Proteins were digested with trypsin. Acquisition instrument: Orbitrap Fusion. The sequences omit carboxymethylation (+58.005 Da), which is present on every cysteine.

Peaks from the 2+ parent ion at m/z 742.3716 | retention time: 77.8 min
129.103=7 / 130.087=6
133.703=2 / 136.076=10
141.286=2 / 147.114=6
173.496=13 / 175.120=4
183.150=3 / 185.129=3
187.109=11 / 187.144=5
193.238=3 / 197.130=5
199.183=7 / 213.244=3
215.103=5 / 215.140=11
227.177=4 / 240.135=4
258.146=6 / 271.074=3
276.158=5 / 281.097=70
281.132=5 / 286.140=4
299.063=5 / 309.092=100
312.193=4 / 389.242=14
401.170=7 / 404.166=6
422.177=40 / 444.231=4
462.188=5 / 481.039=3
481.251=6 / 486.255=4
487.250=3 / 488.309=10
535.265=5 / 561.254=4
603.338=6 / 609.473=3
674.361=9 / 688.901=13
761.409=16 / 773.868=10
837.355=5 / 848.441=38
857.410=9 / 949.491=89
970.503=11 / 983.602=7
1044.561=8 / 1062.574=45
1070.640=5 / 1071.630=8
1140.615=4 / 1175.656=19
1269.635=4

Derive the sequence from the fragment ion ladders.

The precursor ion at m/z 742.3716 carries charge 2+, so its neutral mass is 1482.729 Da.

Here is the y series, read from the C-terminus and starting from water plus a proton (19.018):
y1 147.114: +128.096 = K
y2 276.158: +129.044 = E
y3 389.242: +113.084 = L/I
y4 488.309: +99.067 = V
y5 603.338: +115.029 = D
y7 761.409: +158.071 = a gap (could be A + S, or G + T, in either order)
y8 848.441: +87.032 = S
y9 949.491: +101.050 = T
y10 1062.574: +113.083 = L/I
y11 1175.656: +113.082 = L/I
The last y ion falls 308.08 short of MH+, which corresponds to a gap (could be C(+58.01) + F, in either order)

From a start of one proton (1.007), the b ions read from the N-terminal end:
b2 309.092: +308.085 = a gap (could be C(+58.01) + F, in either order)
b3 422.177: +113.085 = L/I
b4 535.265: +113.088 = L/I

From these steps alone: <gap 308.085>LLTS<gap 158.071>DVLEK. Leu and Ile weigh the same, so both are written L.

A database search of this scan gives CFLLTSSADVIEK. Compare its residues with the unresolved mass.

308.085 = C(cm)F (calculated 308.083)
158.071 = SA (calculated 158.069)
Whole peptide: calculated 1482.728 Da, measured 1482.729.

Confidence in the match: 0.99
Fragment annotation:
309.092 b2
949.491 y9
281.097 a2
1062.574 y10
422.177 b3
848.441 y8
1175.656 y11
761.409 y7
389.242 y3
215.140 internal LT
187.109 internal DV-CO
488.309 y4
1044.561 y10-H2O
129.103 y1-H2O
199.183 internal LL-CO
147.114 y1
404.166 b3-H2O
603.338 y5
130.087 y1-NH3
258.146 y2-H2O
197.130 internal LT-H2O
276.158 y2
187.144 internal LT-CO
535.265 b4
215.103 internal DV
286.140 internal ADV
227.177 internal LL